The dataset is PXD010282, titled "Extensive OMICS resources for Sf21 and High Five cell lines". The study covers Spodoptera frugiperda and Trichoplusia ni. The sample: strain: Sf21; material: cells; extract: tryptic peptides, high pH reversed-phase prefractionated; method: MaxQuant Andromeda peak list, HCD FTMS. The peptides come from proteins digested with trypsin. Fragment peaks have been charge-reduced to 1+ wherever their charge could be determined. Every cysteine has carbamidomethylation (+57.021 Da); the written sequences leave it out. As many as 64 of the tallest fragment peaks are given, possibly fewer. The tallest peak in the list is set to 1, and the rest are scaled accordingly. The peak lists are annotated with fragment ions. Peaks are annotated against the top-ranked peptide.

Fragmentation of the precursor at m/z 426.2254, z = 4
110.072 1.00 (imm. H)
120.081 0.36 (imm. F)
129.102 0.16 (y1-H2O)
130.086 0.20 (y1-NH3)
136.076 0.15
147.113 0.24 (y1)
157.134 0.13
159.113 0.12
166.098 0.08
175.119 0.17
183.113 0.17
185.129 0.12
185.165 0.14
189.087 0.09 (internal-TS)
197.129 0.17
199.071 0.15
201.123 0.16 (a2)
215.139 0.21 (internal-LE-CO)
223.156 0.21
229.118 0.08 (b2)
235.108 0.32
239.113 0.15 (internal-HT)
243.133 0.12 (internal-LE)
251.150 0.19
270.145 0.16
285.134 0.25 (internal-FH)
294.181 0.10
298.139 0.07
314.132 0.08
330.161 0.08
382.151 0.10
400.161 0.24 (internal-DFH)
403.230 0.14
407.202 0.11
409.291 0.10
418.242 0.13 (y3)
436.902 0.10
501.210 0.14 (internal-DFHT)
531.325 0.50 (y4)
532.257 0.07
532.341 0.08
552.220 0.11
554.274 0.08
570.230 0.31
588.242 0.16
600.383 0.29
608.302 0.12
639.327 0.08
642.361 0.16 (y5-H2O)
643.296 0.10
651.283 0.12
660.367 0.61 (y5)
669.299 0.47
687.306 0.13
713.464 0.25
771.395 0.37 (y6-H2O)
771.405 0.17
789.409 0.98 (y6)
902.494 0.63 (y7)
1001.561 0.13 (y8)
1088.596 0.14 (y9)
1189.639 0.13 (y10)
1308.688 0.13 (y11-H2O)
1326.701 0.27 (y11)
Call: LDFHTSVLEELRDK - firm, 99%
Mods: none
Monoisotopic mass: 1700.8733 Da
Precursor mass error: -0.5 ppm
Matched intensity: 57%
Cleavages seen: 11 of 13
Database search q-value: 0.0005
Residues whose order the peaks leave open: L1-D2, R12-D13